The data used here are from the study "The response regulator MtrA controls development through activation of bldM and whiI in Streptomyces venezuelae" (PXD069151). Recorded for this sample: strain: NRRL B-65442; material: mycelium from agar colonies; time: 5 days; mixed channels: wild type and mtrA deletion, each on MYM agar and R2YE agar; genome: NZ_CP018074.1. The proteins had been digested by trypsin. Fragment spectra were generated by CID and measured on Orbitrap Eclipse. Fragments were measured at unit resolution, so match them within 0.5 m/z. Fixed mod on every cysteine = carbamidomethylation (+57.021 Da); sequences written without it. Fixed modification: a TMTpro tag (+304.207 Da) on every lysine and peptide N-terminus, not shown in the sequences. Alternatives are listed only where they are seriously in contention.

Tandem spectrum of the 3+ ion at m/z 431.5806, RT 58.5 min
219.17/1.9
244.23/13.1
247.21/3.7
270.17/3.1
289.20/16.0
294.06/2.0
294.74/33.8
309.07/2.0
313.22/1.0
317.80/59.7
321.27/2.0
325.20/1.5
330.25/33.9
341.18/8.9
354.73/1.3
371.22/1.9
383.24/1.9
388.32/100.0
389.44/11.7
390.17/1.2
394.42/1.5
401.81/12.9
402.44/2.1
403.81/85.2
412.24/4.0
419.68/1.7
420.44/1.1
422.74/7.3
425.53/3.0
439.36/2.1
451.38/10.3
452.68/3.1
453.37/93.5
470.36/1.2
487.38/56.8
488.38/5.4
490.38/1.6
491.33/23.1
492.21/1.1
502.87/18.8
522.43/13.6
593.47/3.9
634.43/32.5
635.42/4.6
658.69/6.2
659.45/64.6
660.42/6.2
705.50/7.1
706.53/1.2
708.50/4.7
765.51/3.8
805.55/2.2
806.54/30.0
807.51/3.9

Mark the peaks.
| m/z | ion |
|---|---|
| 289.20 | y2 |
| 388.32 | y3 |
| 487.38 | y4 |
| 244.23 | y4^2+ |
| 634.43 | y5 |
| 317.80 | y5^2+ |
| 705.50 | y6 |
| 401.81 | y7^2+ |
| 491.33 | b2 |
| 294.74 | b3^2+ |
| 659.45 | b4 |
| 330.25 | b4^2+ |
| 806.54 | b5 |
| 403.81 | b5^2+ |
| 453.37 | b6^2+ |
| 502.87 | b7^2+ |
| 389.44 | y3 isotope |
| 488.38 | y4 isotope |
| 492.21 | b2 isotope |
| 635.42 | y5 isotope |
| 660.42 | b4 isotope |
| 706.53 | y6 isotope |
| 807.51 | b5 isotope |

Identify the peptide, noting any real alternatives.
{"DAPAFVVNR": "high"}

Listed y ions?
y2, y3, y4, y5, y6 and y7.

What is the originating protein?
3-hydroxyacyl-CoA dehydrogenase (DEJ46_09185, A0A5P2ALV7), residues 520 to 528; number of other genes with the same peptide: 5.

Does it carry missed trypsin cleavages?
None were missed.

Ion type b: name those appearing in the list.
b2, b3, b4, b5, b6 and b7.